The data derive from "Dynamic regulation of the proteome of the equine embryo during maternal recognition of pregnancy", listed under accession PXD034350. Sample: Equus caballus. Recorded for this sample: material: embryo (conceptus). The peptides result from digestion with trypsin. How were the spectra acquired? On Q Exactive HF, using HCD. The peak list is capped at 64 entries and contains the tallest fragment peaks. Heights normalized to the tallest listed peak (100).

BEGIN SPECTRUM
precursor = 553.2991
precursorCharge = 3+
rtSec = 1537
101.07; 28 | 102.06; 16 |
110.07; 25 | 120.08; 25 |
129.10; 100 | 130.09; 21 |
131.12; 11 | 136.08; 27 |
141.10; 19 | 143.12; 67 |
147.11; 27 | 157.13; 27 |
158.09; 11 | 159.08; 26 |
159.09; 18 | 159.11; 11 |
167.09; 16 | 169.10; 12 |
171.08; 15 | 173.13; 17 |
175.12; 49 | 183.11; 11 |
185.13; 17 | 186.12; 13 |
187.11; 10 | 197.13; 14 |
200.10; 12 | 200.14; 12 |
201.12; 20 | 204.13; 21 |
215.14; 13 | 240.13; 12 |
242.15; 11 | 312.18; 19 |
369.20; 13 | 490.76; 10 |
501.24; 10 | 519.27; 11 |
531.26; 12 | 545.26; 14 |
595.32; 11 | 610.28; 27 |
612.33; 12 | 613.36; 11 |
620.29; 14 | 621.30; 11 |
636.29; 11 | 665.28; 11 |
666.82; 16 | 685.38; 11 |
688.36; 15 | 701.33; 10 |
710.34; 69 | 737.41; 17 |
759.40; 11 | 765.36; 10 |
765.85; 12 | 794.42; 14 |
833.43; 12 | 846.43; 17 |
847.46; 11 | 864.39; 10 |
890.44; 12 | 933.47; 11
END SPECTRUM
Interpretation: KIAQGNLSSAD(+57.02)VQAAK (prob. 0.35) / another sequence or form (prob. 0.65)
Precursor neutral mass: 1656.875 Da
Ions assigned: {"101.07": "imm. Q", "129.10": "y1-H2O", "130.09": "y1-NH3", "147.11": "y1", "200.14": "y2-H2O", "201.12": "y2-NH3", "595.32": "b6-NH3", "612.33": "b12-H2O 2+", "688.36": "y6", "759.40": "y7", "846.43": "y8", "933.47": "y9"}